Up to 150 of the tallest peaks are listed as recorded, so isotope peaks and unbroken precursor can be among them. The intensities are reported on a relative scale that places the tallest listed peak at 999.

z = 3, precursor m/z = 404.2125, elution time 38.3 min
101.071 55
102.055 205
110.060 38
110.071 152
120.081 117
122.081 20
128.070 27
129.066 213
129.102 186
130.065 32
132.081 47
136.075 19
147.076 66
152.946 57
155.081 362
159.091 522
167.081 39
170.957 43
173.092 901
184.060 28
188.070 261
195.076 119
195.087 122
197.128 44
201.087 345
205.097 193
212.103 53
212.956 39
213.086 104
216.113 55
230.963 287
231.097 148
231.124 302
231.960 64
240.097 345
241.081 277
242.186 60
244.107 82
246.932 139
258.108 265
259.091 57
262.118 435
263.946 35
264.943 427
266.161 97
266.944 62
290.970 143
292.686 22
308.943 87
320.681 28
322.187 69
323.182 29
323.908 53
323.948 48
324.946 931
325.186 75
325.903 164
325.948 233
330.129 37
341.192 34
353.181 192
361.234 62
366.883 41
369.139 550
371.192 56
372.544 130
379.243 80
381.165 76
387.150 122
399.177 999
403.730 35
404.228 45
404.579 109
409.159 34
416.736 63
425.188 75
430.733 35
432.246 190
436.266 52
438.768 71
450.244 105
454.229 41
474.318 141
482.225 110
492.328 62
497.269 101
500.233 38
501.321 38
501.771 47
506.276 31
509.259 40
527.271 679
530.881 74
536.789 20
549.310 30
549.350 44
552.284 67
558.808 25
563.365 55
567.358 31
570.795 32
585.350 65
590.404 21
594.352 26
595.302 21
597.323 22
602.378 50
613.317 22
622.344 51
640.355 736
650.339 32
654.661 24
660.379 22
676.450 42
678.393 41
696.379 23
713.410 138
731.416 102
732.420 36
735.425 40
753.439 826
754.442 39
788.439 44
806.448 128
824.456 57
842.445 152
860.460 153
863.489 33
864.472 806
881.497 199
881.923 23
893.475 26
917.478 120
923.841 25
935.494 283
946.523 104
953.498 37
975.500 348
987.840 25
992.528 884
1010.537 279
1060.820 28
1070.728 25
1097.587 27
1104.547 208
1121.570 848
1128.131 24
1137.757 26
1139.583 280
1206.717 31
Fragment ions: y3 399.177, a2 173.092, y8-H2O 992.528, y9-H2O 1121.570, y6 753.439, y7-NH3 864.472, y5 640.355, y4 527.271, internal EEQ-H2O 369.139, immonium W 159.091, y2 262.118, internal EQ-H2O 240.097, b2 201.087, y9 1139.583, y8 1010.537, internal EE-H2O 241.081, internal EQ 258.108, immonium E 102.055, y7 881.497, y1 205.097, internal EQL-H2O 353.181, immonium H 110.071, internal EE-CO 231.097, internal HG 195.087, internal EEQ 387.150, internal KH 266.161, y2-H2O 244.107, internal LKH 379.243, y3-H2O 381.165, internal LLKH 492.328, internal LK 242.186, internal EE 259.091, internal EQL 371.192, immonium Q 101.071, internal LKHG 436.266, y4-H2O 509.259, y6 isotope 754.442, internal EEQL 500.233, b3 330.129, internal KHG 323.182, y5++ 320.681
Proposed peptide: AEEQLLKHGW
Confidence: 99%
Modified residues: none
Calculated monoisotopic mass: 1209.6142 Da
Taxon: Homo sapiens

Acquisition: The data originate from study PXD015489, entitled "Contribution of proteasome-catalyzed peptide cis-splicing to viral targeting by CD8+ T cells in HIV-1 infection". The sample was taken from Homo sapiens. Experimental condition: strain: C8166; material: T cell line cells; treatment: HIV-1 IIIB infection; extract: HLA class I-bound peptides (W6/32 immunoprecipitation). Protease: none. Spectra were acquired on Orbitrap Fusion Lumos.